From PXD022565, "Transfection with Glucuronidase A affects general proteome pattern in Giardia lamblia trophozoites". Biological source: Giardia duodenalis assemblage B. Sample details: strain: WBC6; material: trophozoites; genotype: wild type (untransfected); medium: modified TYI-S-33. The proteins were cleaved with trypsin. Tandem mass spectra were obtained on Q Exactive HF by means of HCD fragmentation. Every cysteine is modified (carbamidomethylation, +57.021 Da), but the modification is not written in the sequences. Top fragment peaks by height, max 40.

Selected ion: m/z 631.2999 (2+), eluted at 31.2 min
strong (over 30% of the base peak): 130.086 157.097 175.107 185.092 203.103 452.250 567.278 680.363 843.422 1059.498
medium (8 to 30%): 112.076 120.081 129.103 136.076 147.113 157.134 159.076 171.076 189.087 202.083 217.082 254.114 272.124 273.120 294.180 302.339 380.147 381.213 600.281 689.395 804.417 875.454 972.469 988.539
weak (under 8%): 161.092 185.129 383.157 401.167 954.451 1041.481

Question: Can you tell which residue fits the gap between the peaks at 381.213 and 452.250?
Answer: Difference 71.037, in line with alanine (A) (residue mass 71.037).

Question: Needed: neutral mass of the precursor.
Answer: 1260.585 Da. Working: subtract the proton mass 1.00728 from the m/z, then multiply by 2.

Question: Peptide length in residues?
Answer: Peptide length = 11 residues.

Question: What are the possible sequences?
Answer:
1. TTSEYLDASFK	confident

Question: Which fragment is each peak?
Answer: 120.081 [immonium F], 129.103 [y1-H2O], 130.086 [y1-NH3], 136.076 [immonium Y], 147.113 [y1], 159.076 [internal-AS], 161.092 [internal-TS-CO], 171.076 [internal-TS-H2O], 175.107 [a2], 185.092 [b2-H2O], 189.087 [internal-TS], 203.103 [b2], 217.082 [internal-SE], 272.124 [b3-H2O], 294.180 [y2], 380.147 [internal-SEY], 381.213 [y3], 401.167 [b4-H2O], 452.250 [y4], 567.278 [y5], 680.363 [y6], 843.422 [y7], 954.451 [y8-H2O], 972.469 [y8], 1041.481 [y9-H2O], 1059.498 [y9]

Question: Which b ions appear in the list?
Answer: b2.

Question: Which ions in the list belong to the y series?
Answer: y1, y2, y3, y4, y5, y6, y7, y8 and y9.